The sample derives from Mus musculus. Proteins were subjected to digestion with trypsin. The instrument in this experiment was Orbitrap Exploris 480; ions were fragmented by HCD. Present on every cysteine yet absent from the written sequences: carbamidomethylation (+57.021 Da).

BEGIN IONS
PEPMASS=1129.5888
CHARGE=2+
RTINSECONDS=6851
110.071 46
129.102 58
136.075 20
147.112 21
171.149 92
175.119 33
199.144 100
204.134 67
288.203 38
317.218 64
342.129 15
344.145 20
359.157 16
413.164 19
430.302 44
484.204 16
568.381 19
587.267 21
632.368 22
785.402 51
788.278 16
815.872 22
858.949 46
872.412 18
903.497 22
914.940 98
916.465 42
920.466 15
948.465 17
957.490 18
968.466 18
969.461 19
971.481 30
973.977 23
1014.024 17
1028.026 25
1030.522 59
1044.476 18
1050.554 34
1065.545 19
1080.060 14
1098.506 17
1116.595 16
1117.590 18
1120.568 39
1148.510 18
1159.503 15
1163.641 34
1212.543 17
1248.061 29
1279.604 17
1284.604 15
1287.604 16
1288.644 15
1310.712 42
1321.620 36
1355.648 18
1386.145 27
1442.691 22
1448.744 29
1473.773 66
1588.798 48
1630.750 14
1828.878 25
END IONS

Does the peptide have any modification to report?
No, none to report.

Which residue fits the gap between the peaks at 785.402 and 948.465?
Measured gap 163.063 versus residue mass 163.063: a match to tyrosine (Y).

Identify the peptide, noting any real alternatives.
{"VVLDDKDYFLFRDSDILGK": "99%"}

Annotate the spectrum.
129.102 → y1-H2O
136.075 → Y immonium
147.112 → y1
171.149 → a2
199.144 → b2
204.134 → y2
317.218 → y3
344.145 → int(LDD)
359.157 → int(DDK)
430.302 → y4
785.402 → b7
858.949 → y14^2
914.940 → b15^2
916.465 → y15^2
920.466 → a8
948.465 → b8
971.481 → b16^2
973.977 → y16^2
1028.026 → b17^2
1030.522 → y17^2
1050.554 → y9
1080.060 → y18^2
1163.641 → y10
1310.712 → y11
1473.773 → y12
1588.798 → y13
1828.878 → b15

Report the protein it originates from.
10 kDa heat shock protein, mitochondrial (Hspe1, Q64433), residues 81 to 99 (not unique: other genes encoding it, 1).

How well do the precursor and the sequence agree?
By calculation the m/z is 1129.5888, which means an error of 0.0 ppm.